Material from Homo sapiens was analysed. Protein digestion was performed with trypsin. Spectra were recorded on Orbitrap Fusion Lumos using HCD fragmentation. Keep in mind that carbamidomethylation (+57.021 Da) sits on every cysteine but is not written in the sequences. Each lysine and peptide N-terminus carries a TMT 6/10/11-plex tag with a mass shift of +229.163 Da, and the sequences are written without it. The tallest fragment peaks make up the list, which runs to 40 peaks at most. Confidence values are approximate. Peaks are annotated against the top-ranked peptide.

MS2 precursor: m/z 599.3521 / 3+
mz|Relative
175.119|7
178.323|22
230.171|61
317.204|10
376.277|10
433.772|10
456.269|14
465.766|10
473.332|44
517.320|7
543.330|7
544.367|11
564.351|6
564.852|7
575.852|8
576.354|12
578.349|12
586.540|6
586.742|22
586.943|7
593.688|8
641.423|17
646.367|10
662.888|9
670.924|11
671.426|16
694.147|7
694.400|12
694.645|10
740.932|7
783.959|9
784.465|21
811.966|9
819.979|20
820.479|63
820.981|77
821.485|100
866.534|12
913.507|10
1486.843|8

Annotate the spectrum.
- y1 +K, 376.277
- y2 +P, 473.332
- y3 +A, 544.367
- y6 +PPQ, 866.534
- y6^2+, 433.772
- y8^2+ +QR, 575.852
- b1 +S, 317.204
- b3 +IS, 517.320
- b4 +E, 646.367
- b6^2+ +QR, 465.766
- b6-NH3, 913.507
- whole tag, 230.171
- y8^2+ isotope, 576.354

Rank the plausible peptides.
1. SISEQRPPQAPK - 98%

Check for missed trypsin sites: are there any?
No site was missed.